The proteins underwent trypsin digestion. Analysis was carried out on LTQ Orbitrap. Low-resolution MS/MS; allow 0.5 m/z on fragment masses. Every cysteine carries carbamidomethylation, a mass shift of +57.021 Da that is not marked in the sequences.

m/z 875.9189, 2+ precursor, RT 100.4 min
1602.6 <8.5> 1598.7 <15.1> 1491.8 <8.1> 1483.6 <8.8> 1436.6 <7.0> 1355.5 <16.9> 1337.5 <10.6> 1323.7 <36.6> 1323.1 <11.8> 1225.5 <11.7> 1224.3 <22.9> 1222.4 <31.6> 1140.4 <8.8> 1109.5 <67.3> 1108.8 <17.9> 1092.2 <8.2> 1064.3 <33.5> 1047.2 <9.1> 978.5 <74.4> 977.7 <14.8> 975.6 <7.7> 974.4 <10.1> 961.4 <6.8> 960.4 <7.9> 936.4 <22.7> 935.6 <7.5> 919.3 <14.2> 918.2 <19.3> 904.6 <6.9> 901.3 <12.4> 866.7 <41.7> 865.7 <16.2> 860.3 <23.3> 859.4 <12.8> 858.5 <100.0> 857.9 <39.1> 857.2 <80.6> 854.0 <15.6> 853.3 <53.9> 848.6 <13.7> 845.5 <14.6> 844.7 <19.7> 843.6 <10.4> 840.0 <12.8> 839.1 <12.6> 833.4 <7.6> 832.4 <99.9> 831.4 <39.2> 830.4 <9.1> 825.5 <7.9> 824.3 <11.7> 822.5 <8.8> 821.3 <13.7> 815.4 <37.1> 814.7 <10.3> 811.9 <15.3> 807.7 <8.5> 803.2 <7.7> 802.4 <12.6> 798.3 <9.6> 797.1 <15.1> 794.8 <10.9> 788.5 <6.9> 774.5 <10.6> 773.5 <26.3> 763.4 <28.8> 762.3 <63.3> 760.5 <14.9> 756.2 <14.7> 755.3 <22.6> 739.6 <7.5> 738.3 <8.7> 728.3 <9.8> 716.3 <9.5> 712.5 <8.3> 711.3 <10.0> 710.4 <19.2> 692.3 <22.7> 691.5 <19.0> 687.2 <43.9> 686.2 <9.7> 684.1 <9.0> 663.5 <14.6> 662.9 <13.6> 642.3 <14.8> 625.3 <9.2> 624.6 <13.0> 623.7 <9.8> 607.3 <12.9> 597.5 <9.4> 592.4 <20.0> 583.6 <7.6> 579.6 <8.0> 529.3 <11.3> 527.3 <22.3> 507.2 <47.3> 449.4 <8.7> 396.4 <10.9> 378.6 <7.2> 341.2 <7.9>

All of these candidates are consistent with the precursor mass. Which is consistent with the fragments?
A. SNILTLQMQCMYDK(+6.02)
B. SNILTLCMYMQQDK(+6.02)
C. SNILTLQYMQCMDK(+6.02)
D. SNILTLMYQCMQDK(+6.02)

D
b and y ions matched: 10 for A, 12 for B, 11 for C and 19 for D.

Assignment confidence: 99%
Assigned peaks: 396.4 y3; 527.3 y4; 529.3 b5; 642.3 b6; 687.2 y5; 773.5 b7; 774.5 b7+i; 815.4 y6; 832.4 y13^2; 866.7 prec-18^2; 936.4 b8; 960.4 y7-18; 978.5 y7; 1109.5 y8; 1222.4 y9; 1323.7 y10; 1355.5 b11; 1436.6 y11; 1483.6 b12; 1598.7 b13